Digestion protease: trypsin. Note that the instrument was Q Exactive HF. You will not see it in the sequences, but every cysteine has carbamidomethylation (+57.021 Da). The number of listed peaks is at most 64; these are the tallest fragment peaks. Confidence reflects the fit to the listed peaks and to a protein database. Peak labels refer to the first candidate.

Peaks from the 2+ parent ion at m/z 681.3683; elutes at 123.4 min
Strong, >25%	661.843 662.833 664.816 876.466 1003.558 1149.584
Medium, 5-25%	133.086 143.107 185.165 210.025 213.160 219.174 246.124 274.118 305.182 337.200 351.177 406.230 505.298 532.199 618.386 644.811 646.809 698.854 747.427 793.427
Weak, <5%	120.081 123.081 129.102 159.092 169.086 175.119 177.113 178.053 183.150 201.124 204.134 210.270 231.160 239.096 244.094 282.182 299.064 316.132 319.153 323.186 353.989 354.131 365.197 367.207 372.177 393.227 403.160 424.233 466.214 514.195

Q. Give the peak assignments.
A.
ion	m/z
y2	204.134
y3	305.182
y4	406.230
y5	505.298
y6	618.386
y7	747.427
y8	876.466
y10	1149.584
b2	213.160
y1-H2O	129.102
b3-H2O	282.182
a2	185.165
internal-EEL	372.177
internal-SWE	403.160
immonium W	159.092

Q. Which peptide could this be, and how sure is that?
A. VLSWEELVTTGK [secure]

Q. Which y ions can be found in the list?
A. y2, y3, y4, y5, y6, y7, y8 and y10.